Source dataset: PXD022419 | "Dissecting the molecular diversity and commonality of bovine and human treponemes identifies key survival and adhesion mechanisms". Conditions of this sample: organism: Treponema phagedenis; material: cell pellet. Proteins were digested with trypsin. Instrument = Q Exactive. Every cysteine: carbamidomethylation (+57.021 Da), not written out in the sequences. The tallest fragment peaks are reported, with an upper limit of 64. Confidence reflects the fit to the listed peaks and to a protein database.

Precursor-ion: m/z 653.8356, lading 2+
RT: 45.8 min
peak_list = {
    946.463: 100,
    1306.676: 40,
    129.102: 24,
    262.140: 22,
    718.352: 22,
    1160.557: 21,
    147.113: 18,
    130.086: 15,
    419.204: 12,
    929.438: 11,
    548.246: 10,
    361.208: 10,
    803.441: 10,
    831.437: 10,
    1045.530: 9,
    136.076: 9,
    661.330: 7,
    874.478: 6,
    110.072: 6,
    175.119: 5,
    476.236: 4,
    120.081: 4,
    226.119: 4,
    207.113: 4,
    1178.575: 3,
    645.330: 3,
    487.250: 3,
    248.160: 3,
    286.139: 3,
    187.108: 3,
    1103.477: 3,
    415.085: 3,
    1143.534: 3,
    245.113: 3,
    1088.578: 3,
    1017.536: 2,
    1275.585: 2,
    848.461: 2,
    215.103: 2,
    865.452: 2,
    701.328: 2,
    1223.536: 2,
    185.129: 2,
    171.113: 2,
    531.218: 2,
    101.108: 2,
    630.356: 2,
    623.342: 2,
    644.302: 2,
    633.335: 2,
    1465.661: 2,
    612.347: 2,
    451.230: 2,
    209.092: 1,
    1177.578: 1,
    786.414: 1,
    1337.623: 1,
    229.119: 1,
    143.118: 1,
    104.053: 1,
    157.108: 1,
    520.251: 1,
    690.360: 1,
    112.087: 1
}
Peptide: RFDELGLDVDK, probability 99%
Chemical formula: C57H91N15O20
Share of listed intensity explained: 74%
Backbone bonds with an ion: 8 of 10
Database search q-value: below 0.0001
Observed mass: 1305.657 Da
Residues whose order the peaks leave open: R1-D3
Matched peaks:
147.113,y1
262.140,y2
361.208,y3
476.236,y4
419.204,b3
548.246,b4
661.330,b5
718.352,b6
831.437,b7
946.463,b8
1045.530,b9
1160.557,b10
129.102,y1-H2O
130.086,y1-NH3
245.113,y2-NH3
531.218,b4-NH3
644.302,b5-NH3
701.328,b6-NH3
929.438,b8-NH3
1143.534,b10-NH3
520.251,a4
633.335,a5
690.360,a6
803.441,a7
1017.536,a9
143.118,internal LG-CO
171.113,internal LG
187.108,internal DV-CO
215.103,internal DV
229.119,internal LD
286.139,internal GLD
101.108,imm K
112.087,imm R-NH3
120.081,imm F